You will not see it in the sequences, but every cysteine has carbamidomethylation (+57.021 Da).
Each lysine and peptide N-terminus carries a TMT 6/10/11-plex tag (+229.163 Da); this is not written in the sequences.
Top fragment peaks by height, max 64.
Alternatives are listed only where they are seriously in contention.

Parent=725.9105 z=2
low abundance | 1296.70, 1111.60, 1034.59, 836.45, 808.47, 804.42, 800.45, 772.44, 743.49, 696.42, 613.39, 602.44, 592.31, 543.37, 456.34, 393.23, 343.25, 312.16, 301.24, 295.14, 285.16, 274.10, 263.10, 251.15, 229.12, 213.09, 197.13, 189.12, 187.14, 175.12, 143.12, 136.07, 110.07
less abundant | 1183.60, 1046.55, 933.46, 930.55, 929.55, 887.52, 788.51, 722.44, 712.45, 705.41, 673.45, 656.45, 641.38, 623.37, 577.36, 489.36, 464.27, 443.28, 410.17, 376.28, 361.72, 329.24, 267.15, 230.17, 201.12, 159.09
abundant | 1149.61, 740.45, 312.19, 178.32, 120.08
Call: VNPTVFFDIAV (confident, 99%)
PTMs: only the fixed ones
Bonds covered: 8 of 10
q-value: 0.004
Organism: Homo sapiens
Neutral mass: 1449.806 Da
Peptide ends: one end was not made by the enzyme
Peaks accounted for: 740.45 b5; 1149.61 b8; 120.08 imm. F; 641.38 b4; 887.52 b6; 443.28 b2; 623.37 b4-H2O; 230.17 whole tag; 410.17 internal FFD; 712.45 a5; 329.24 b1; 722.44 b5-H2O; 613.39 a4; 1034.59 b7; 301.24 a1; 189.12 y2

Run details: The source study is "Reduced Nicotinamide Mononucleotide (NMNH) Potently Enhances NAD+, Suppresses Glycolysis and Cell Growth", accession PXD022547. This one is from Homo sapiens. Conditions of this sample: material: cultured cells. For digestion, trypsin was used. The instrument in this experiment was Orbitrap Fusion Lumos; ions were fragmented by HCD.